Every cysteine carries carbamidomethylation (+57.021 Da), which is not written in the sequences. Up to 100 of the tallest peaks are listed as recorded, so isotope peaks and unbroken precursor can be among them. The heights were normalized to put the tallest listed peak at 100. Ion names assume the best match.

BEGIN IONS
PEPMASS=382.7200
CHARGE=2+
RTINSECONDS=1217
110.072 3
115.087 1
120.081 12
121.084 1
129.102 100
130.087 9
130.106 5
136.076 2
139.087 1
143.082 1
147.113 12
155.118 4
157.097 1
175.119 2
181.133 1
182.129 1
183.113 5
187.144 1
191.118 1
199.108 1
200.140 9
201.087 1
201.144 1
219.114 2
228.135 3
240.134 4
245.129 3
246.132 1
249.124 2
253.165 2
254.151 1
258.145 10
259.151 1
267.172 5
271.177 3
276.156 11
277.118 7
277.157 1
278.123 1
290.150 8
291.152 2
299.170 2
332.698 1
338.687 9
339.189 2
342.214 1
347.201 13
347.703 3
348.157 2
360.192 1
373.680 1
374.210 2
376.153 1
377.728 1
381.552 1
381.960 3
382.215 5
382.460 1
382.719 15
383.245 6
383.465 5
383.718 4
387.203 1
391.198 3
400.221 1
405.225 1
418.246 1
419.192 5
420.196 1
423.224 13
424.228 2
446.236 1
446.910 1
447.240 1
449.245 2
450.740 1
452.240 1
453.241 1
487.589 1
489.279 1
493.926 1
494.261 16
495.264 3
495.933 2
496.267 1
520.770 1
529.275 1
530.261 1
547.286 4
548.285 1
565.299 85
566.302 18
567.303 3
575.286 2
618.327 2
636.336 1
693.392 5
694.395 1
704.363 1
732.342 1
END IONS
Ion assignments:
y1 +K: 147.113
y2 +E: 276.156
y3 +F: 423.224
y4 +A: 494.261
y5 +A: 565.299
y6 +K: 693.392
y6^2: 347.201
b2 +AK: 200.140
b3 +A: 271.177
b4 +A: 342.214
b5 +F: 489.279
b6 +E: 618.327
y1-H2O: 129.102
y1-NH3: 130.087
y2-H2O: 258.145
y5-H2O: 547.286
y6-NH3^2: 338.687
b2-H2O: 182.129
b2-NH3: 183.113
b3-H2O: 253.165
b3-NH3: 254.151
precursor-NH3^2: 374.210
precursor^2: 382.719
int. AA-CO: 115.087
int. AA: 143.082
int. AF-CO: 191.118
int. AF: 219.114
int. FE-CO: 249.124
int. FE: 277.118
int. AAF: 290.150
int. AFE: 348.157
int. KAAF: 418.246
int. AAFE: 419.192
immonium F: 120.081
immonium F+i: 121.084
y1-H2O+i: 130.106
b2+i: 201.144
y2-H2O+i: 259.151
y2+i: 277.157
int. FE+i: 278.123
int. AAF+i: 291.152
y6-NH3^2+i: 339.189
y6^2+i: 347.703
int. AAFE+i: 420.196
y3+i: 424.228
y4+i: 495.264
y4+2i: 496.267
y5-H2O+i: 548.285
y5+i: 566.302
y5+2i: 567.303
y6+i: 694.395
Shortlist: {"AKAAFEK": "near certain, 99%"}
Calculated mass: 763.4228 Da
Precursor mass error: +3.4 ppm
Cleavages seen: 6 of 6
Source protein: Interferon-induced protein with tetratricopeptide repeats 5 (IFIT5, Q13325)
Protein's organism: Homo sapiens
Observed mass: 763.425 Da

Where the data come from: The biological source of the sample is Homo sapiens. Enzyme used for proteolysis: trypsin. Peptide fragmentation: HCD.